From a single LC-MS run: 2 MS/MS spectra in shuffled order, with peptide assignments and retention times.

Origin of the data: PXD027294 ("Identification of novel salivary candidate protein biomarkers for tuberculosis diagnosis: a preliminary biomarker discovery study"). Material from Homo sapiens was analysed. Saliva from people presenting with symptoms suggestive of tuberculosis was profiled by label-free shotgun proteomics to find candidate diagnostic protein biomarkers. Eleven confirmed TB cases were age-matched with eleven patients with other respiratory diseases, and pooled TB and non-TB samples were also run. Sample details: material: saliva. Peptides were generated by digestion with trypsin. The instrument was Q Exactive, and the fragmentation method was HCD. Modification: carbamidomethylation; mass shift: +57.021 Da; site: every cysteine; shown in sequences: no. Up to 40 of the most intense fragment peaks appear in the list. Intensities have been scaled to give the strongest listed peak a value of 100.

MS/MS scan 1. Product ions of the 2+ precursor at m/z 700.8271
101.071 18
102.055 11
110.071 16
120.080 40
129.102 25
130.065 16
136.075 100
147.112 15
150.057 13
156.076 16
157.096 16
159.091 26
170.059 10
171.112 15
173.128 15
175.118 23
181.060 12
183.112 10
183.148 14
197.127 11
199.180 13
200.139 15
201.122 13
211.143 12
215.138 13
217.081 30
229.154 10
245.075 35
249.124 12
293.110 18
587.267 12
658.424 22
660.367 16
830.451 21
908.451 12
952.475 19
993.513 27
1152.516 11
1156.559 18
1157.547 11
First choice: DEYYSRPLQVM
P(correct): 99%
Ions assigned:
* 150.057 = y1+
* 249.124 = y2+
* 830.451 = y7+
* 993.513 = y8+
* 1156.559 = y9+
* 245.075 = b2+
* 1152.516 = b9+
* 217.081 = a2+
* 101.071 = Q immonium
* 102.055 = E immonium
* 136.075 = Y immonium
Recorded at 54.8 min

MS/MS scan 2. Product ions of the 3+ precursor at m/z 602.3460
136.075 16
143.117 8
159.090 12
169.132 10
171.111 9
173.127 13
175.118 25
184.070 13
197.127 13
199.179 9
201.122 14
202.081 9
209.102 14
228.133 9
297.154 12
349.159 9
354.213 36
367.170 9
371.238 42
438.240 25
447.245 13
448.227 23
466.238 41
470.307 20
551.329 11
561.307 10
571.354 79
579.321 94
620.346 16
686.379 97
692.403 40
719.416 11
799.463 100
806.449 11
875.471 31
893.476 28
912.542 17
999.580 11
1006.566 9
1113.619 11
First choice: HAGTVLLNSLLDTVPVR
P(correct): 99%
Ions assigned:
* 175.118 = y1+
* 371.238 = y3+
* 470.307 = y4+
* 571.354 = y5+
* 686.379 = y6+
* 799.463 = y7+
* 912.542 = y8+
* 999.580 = y9+
* 1113.619 = y10+
* 209.102 = b2+
* 367.170 = b4+
* 466.238 = b5+
* 579.321 = b6+
* 692.403 = b7+
* 806.449 = b8+
* 893.476 = b9+
* 447.245 = b9++
* 1006.566 = b10+
* 354.213 = y3-NH3+
* 349.159 = b4-H2O+
* 448.227 = b5-H2O+
* 561.307 = b6-H2O+
* 875.471 = b9-H2O+
* 438.240 = b9-H2O++
* 551.329 = b11-H2O++
* 169.132 = int(VP-CO)
* 173.127 = int(TV-CO)
* 184.070 = int(NS-H2O)
* 197.127 = int(VP)
* 201.122 = int(TV)
* 202.081 = int(NS)
* 228.133 = int(LN)
Recorded at 74.4 min